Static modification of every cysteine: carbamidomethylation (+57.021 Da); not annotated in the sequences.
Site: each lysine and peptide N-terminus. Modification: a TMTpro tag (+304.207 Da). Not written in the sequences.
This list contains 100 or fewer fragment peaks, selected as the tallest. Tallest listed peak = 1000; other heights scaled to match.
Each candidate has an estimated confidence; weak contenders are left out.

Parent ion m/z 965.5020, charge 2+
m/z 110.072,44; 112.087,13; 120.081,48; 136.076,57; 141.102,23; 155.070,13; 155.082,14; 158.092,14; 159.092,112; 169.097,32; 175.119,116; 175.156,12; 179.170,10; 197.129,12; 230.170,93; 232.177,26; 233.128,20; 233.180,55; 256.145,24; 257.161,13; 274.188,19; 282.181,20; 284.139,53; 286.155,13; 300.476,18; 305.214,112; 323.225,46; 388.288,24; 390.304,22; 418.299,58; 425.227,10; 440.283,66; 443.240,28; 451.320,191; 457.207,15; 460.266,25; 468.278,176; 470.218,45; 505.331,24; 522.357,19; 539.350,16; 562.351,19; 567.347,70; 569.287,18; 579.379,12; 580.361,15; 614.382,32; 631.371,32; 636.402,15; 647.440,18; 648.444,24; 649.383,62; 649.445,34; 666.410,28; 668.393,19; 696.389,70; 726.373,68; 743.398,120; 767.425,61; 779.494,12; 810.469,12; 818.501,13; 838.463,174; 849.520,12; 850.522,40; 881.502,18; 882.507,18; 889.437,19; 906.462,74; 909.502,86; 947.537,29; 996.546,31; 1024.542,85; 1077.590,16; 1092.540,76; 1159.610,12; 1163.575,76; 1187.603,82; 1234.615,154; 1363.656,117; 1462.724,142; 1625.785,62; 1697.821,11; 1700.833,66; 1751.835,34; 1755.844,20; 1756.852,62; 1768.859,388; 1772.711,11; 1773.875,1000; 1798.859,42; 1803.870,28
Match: YVEAAWYPWWVR
Conf.: 99%
Elemental formula: C91[13C]7H129N19[15N]2O20 | Calculated monoisotopic mass: 1928.9898 Da | Precursor error: -0.2 ppm | Explained intensity: 42% | Cleavages seen: 10 of 11 | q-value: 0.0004 | Order not shown by the fragments: P8-W9
Peak labels: 175.119 is y1 | 274.188 is y2 | 460.266 is y3 | 743.398 is y5 | 906.462 is y6 | 1092.540 is y7 | 1163.575 is y8 | 1234.615 is y9 | 1363.656 is y10 | 1462.724 is y11 | 468.278 is b1 | 567.347 is b2 | 696.389 is b3 | 767.425 is b4 | 838.463 is b5 | 1024.542 is b6 | 1187.603 is b7 | 158.092 is y1-NH3 | 257.161 is y2-NH3 | 443.240 is y3-NH3 | 726.373 is y5-NH3 | 889.437 is y6-NH3 | 440.283 is a1 | 539.350 is a2 | 668.393 is a3 | 810.469 is a5 | 996.546 is a6 | 1159.610 is a7 | 470.218 is internal PWW | 569.287 is internal PWWV | 112.087 is Imm-R-NH3 | 136.076 is Imm-Y | 159.092 is Imm-W | 305.214 is cleaved tag

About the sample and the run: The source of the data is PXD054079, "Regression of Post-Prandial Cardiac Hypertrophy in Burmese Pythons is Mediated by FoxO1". Source species: Python bivittatus. Sample conditions: material: heart ventricle tissue; mixed: pooled feeding timepoints (TMT multiplex). Digested with trypsin. The mass spectrometer used for acquisition was Q Exactive HF-X. Fragment m/z values are singly charged equivalents where a charge could be assigned, and as recorded otherwise.